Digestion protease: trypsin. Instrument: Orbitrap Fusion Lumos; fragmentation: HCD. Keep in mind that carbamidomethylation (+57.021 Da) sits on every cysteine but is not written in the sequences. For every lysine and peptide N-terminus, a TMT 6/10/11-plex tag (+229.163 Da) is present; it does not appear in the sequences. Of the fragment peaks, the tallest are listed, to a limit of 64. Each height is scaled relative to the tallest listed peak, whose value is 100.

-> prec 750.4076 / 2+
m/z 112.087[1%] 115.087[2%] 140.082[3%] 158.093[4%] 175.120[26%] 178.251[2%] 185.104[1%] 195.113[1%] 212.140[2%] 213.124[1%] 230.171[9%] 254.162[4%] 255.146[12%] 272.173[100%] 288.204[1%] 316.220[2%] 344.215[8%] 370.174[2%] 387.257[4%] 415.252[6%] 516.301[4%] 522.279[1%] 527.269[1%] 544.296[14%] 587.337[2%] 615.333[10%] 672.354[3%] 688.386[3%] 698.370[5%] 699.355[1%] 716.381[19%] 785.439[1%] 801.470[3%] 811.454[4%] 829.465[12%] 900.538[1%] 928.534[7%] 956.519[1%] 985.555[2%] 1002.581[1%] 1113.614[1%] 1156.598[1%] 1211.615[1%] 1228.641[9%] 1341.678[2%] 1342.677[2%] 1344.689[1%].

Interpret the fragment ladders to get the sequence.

Precursor (2+) at m/z 750.4076: neutral mass 1498.801 Da.

With water plus a proton (19.018) as the starting point, the y ladder from the C-terminus reads:
y1 175.120: +156.102 = R
y2 272.173: +97.053 = P
y? 956.519: +684.346 = an unresolved gap
y? 1156.598: +200.079 = possibly A + E (order not shown)
Difference between MH+ and the last y ion: 343.21 = N with the terminal +229.16

b ions: N-terminus first, starting mass one proton (1.007):
b1 344.215: +343.208 = N with the terminal +229.16
b2 415.252: +71.037 = A
b3 544.296: +129.044 = E
b4 615.333: +71.037 = A
b5 716.381: +101.048 = T
b6 829.465: +113.084 = L/I
b7 928.534: +99.069 = V
b8 985.555: +57.021 = G
b9 1113.614: +128.059 = Q
b10 1228.641: +115.027 = D
From the last b ion up to MH+ less water: 253.16 = possibly P + R (order not shown)

Peptide: NAEATLVGQDPR | calculated mass: 1498.794 Da. Caveat: nothing in these steps tells L from I.

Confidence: high
Marked peaks: 175.120 [y(1) +R] | 272.173 [y(2) +P] | 956.519 [y(9)] | 1156.598 [y(11) +AE] | 344.215 [b(1) +N] | 415.252 [b(2) +A] | 544.296 [b(3) +E] | 615.333 [b(4) +A] | 716.381 [b(5) +T] | 829.465 [b(6) +L] | 928.534 [b(7) +V] | 985.555 [b(8) +G] | 1113.614 [b(9) +Q] | 1228.641 [b(10) +D] | 158.093 [y(1)-NH3] | 254.162 [y(2)-H2O] | 255.146 [y(2)-NH3] | 370.174 [y(3)-NH3] | 527.269 [b(3)-NH3] | 698.370 [b(5)-H2O] | 699.355 [b(5)-NH3] | 811.454 [b(6)-H2O] | 1211.615 [b(10)-NH3] | 316.220 [a(1)] | 387.257 [a(2)] | 516.301 [a(3)] | 587.337 [a(4)] | 688.386 [a(5)] | 801.470 [a(6)] | 900.538 [a(7)] | 112.087 [R-NH3 immonium] | 230.171 [intact tag]